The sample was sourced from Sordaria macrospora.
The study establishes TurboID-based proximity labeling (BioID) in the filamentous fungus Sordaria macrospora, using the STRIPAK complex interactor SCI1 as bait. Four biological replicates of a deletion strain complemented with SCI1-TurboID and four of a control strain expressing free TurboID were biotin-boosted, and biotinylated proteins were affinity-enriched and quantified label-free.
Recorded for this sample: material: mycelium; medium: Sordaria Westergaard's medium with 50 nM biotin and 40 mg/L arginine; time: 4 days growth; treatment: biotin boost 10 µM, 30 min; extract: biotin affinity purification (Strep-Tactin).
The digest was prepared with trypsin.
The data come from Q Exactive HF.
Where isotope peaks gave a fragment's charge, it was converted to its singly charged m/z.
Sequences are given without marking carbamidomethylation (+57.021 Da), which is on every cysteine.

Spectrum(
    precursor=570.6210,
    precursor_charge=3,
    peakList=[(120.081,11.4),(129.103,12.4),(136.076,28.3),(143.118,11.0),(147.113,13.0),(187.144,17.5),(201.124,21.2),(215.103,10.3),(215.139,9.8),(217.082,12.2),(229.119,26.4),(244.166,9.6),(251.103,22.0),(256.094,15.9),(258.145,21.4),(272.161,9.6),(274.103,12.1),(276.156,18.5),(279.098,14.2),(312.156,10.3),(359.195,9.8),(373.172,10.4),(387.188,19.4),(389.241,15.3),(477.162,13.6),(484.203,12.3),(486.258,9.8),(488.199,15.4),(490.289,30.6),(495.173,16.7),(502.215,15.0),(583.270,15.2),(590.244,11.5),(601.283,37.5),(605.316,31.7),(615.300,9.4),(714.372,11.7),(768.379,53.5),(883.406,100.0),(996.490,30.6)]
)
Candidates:
* VDIDTGIIDYDTLEK: 0.99
Cleavages seen: 10 of 14 | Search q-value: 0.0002 | Organism: Sordaria macrospora | Residues whose order the peaks leave open: V1-D2, I3-G6
Labelled peaks: y1-H2O+ 129.103, immonium Y 136.076, y1+ 147.113, int(TL-CO) 187.144, int(DI-CO) 201.124, b2+ 215.103, int(TL) 215.139, int(DT) 217.082, int(DI) 229.119, int(DY-CO) 251.103, int(DTG-H2O) 256.094, y2-H2O+ 258.145, int(TGI) 272.161, int(DTG) 274.103, y2+ 276.156, int(DY) 279.098, int(IDTG) 387.188, y3+ 389.241, y4+ 490.289, int(DYDT) 495.173, b6-H2O+ 583.270, b6+ 601.283, y5+ 605.316, b7+ 714.372, y6+ 768.379, y7+ 883.406, y8+ 996.490